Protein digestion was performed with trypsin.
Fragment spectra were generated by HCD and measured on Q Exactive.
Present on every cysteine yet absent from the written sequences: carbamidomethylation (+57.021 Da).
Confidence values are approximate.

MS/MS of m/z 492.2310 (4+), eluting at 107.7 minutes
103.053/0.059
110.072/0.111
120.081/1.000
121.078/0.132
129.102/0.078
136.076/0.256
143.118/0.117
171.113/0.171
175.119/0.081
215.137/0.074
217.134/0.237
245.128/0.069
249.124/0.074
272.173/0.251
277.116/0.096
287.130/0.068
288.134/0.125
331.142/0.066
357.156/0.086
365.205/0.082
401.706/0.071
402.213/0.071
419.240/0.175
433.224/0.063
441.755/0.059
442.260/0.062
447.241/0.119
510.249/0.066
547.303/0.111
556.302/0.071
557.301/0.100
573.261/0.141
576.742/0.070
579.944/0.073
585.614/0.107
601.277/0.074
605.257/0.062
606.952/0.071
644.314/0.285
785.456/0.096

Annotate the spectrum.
{"imm(H)": 110.07, "imm(F)": 120.08, "imm(Y)": 136.08, "internal-LG-CO": 143.12, "internal-LG": 171.11, "y1+": 175.12, "internal-FP-CO": 217.13, "internal-FP": 245.13, "a2+": 249.12, "y2+": 272.17, "b2+": 277.12, "y3-NH3+": 402.21, "y3+": 419.24, "b3+": 433.22, "y4+": 556.30, "y10-CH4SO++": 573.26, "y9++": 576.74, "y10++": 605.26, "y15+++": 606.95, "b5+": 644.31}

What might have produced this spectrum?
FERPNLGGNDM(+15.99)YHFPR 99%

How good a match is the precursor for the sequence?
The calculated m/z equals 492.2311; accordingly, the error equals -0.1 ppm.

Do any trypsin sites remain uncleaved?
It has none.

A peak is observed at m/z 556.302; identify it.
m/z 556.302: y4+, the last 4 residues (HFPR), charge 1+.

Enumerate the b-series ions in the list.
b2, b3 and b5.